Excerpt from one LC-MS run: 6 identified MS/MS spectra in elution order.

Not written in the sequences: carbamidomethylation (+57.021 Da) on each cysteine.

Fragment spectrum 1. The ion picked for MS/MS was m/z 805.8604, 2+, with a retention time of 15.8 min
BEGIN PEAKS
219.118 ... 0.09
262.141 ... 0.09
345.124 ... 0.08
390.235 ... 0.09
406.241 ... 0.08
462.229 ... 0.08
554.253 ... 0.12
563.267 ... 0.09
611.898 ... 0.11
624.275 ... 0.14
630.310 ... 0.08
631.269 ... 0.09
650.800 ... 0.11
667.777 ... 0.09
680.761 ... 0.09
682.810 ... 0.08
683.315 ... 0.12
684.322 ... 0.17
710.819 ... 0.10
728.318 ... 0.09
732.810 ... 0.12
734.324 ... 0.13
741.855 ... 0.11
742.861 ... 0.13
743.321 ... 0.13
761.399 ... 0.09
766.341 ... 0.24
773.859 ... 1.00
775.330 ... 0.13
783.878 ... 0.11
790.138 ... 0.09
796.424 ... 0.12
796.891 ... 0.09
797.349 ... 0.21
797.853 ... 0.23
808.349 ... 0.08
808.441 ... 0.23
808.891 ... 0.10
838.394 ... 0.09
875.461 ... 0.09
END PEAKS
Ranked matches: {"M[+15.9949]VHEM[+15.9949]IDEFGKDK": "fairly confident"}
PTMs: oxidation on M1 and oxidation on M5 | Mass error: -3.3 ppm | Explained intensity: 39%
Explained peaks: a2+ (219.118), y2+ (262.141), y3+ (390.235), y11++ (682.810), y11++ iso1 (683.315), b12++ (732.810), parent-CH4SO++ (773.859), parent-NH3++ (797.349), parent-NH3++ iso1 (797.853), y7+ (838.394)

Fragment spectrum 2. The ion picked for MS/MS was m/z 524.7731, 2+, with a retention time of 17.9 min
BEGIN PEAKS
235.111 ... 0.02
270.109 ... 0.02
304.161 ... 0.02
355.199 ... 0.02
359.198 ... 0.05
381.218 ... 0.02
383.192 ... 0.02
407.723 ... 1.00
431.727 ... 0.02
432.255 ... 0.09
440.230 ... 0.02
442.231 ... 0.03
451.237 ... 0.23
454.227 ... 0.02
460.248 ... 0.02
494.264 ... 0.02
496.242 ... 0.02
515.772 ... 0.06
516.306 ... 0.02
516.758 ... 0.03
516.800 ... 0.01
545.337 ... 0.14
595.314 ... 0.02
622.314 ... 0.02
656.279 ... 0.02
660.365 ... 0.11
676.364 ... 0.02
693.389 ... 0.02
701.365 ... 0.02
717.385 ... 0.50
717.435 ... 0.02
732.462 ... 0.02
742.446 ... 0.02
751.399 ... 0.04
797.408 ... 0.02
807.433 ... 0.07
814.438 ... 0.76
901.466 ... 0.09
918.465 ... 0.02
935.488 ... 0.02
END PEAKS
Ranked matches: {"FSPGDLKER": "confident"}
PTMs: none | Mass error: -3.1 ppm | Explained intensity: 86%
Explained peaks: b2+ (235.111), int(PGD) (270.109), y2+ (304.161), y6++ (359.198), int(PGDL) (383.192), y7++ (407.723), y3+ (432.255), y8-H2O++ (442.231), y8++ (451.237), parent-H2O++ (515.772), y4+ (545.337), y5+ (660.365), y6+ (717.385), y7-NH3+ (797.408), y7+ (814.438), y8+ (901.466)

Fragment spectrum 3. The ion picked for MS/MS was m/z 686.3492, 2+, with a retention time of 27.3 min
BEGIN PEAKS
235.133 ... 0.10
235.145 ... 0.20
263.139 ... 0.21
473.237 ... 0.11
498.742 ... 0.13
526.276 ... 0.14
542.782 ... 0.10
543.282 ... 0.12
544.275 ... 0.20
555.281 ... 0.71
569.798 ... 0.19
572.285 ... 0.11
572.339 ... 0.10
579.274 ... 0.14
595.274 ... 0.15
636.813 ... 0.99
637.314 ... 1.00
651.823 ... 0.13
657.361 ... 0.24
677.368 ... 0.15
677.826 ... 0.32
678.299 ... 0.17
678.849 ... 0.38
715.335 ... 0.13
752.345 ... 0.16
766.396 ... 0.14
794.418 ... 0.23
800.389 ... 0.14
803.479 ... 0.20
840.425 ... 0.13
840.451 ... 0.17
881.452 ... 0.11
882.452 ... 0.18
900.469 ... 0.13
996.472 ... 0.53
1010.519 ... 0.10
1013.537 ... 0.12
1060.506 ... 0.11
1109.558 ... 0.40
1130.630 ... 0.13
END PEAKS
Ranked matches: {"VYIDSHLAYYK": "confident"}
PTMs: none | Mass error: -2.3 ppm | Explained intensity: 60%
Explained peaks: a2+ (235.145), b2+ (263.139), y3+ (473.237), y8++ (498.742), y4+ (544.275), y9++ (555.281), y10++ (636.813), y10++ iso1 (637.314), y5+ (657.361), parent-NH3++ (677.826), b6+ (715.335), y6+ (794.418), y7+ (881.452), y8+ (996.472), y9+ (1109.558)

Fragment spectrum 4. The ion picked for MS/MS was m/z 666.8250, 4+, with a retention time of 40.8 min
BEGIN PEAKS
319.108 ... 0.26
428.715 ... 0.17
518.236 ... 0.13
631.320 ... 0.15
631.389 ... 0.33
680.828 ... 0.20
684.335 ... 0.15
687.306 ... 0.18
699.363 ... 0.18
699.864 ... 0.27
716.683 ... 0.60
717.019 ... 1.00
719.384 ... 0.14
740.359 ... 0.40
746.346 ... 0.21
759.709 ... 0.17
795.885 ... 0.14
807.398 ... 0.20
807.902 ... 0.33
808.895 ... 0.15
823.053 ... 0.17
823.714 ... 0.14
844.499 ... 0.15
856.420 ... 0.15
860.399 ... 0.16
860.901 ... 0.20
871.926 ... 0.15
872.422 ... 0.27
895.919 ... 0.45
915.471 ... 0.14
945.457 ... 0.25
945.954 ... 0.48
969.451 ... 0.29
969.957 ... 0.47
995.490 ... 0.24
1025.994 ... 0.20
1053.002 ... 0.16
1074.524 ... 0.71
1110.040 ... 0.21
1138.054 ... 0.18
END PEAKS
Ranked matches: {"VVSCAPLFAEVMHMVHHNNSISGK": "fairly confident"}
PTMs: only the fixed ones | Mass error: -2.3 ppm | Explained intensity: 57%
Explained peaks: int(SCA) (319.108), y8++ (428.715), y12++ (680.828), y18+++ (684.335), y19+++ (716.683), y19+++ iso1 (717.019), y20+++ (740.359), y13++ (746.346), y14++ (795.885), y8+ (856.420), y15++ (860.399), y15++ iso1 (860.901), y16++ (895.919), y17++ (969.451), y17++ iso1 (969.957), y18++ (1025.994), b10+ (1074.524), y20++ (1110.040)

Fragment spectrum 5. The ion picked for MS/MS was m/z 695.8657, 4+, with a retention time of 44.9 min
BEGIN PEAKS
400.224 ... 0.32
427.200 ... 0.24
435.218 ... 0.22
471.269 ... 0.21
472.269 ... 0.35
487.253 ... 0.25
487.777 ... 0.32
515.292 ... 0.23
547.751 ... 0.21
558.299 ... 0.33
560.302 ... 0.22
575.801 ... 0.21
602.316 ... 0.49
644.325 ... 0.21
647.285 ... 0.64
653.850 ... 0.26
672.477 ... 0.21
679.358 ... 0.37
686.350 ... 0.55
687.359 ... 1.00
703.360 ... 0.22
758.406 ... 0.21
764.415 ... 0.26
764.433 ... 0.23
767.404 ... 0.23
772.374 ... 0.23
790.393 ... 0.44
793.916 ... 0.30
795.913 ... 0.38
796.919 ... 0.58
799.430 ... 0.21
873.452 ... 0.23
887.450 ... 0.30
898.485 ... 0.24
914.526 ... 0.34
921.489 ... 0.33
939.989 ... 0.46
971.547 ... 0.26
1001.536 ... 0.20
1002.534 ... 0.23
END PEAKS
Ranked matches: {"VKESASTSISSLGLDGVLYLLGYHDR": "fairly confident"}
PTMs: none | Mass error: -2.0 ppm | Explained intensity: 32%
Explained peaks: y3+ (427.200), b10-NH3++ (487.253), b6+ (602.316), y5+ (647.285), b7+ (703.360), y13-H2O++ (758.406), y13++ (767.404), b8-H2O+ (772.374), b8+ (790.393), y14++ (795.913), y7+ (873.452), y16-NH3++ (887.450), b20-NH3++ (1002.534)

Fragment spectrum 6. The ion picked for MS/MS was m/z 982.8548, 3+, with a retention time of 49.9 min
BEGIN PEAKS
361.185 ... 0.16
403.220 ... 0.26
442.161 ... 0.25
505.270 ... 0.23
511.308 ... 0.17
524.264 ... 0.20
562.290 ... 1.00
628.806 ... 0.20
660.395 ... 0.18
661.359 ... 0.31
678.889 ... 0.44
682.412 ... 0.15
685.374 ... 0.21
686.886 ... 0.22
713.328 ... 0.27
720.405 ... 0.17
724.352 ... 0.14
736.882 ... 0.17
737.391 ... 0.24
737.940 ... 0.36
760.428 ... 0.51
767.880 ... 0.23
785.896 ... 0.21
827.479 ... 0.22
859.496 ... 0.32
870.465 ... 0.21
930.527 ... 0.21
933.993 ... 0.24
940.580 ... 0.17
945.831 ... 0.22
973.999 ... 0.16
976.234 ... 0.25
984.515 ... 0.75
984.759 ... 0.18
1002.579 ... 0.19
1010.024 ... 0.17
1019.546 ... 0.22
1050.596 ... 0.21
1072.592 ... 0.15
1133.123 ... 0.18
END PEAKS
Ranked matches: {"VAFAADILSLATLTSPGEMGAAVVVGTTQR": "fairly confident"}
PTMs: none | Mass error: -3.6 ppm | Explained intensity: 32%
Explained peaks: int(AFAA) (361.185), y4+ (505.270), y5+ (562.290), y6+ (661.359), y15++ (736.882), y7+ (760.428), y8+ (859.496), b9-H2O+ (870.465), y9+ (930.527), b11+ (1072.592)

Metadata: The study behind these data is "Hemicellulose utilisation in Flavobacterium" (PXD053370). The sample was sourced from Flavobacterium sp. F52. Whole-cell proteomics of Flavobacterium strains grown on xyloglucan versus glucose as sole carbon source to identify the machinery for xyloglucan utilisation. Triplicate cultures were compared by label-free quantification, revealing an induced polysaccharide utilisation locus (XyGUL). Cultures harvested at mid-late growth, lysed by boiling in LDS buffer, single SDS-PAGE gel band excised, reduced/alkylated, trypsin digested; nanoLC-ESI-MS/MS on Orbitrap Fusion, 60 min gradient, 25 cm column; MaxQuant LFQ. Conditions of this sample: material: whole cells; medium: minimal A medium with glucose. Cleaved with trypsin. The data come from Orbitrap Fusion.